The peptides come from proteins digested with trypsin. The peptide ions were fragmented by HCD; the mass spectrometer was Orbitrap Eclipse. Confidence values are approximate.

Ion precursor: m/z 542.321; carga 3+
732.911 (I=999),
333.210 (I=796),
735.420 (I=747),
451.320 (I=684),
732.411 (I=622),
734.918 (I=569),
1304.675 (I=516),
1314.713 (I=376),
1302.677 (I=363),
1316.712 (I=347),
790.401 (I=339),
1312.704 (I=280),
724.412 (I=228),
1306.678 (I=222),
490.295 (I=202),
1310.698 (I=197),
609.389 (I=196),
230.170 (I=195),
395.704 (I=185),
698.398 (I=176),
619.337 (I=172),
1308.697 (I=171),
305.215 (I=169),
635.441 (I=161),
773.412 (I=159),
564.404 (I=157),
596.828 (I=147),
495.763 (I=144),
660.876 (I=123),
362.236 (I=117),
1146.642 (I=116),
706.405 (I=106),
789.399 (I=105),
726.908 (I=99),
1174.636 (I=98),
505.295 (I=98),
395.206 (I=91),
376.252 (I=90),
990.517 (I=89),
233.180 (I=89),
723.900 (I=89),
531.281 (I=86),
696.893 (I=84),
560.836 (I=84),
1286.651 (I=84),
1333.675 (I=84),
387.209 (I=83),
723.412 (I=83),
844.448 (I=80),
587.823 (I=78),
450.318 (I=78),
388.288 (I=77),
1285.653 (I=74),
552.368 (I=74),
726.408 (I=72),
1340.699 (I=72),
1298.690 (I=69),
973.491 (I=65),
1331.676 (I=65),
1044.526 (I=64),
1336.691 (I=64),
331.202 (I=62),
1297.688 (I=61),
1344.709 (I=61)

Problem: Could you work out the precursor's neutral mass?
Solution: That works out to 1623.941 Da: (m/z − 1.00728) × 3.

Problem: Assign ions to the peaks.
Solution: 451.32: y1, 564.40: y2, 635.44: y3, 560.84: y7++, 376.25: b1, 505.30: b2, 331.20: b3++, 990.52: b6, 495.76: b6++, 531.28: b7++, 1174.64: b8, 587.82: b8++, 773.41: b4-NH3, 387.21: b4-NH3++, 844.45: b5-NH3, 973.49: b6-NH3, 1044.53: b7-NH3, 1146.64: a8, 305.22: whole tag

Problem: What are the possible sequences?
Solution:
#1 (tmtpro)-AEREAEALK(tmtpro), 0.99

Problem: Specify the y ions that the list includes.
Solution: y1, y2, y3 and y7.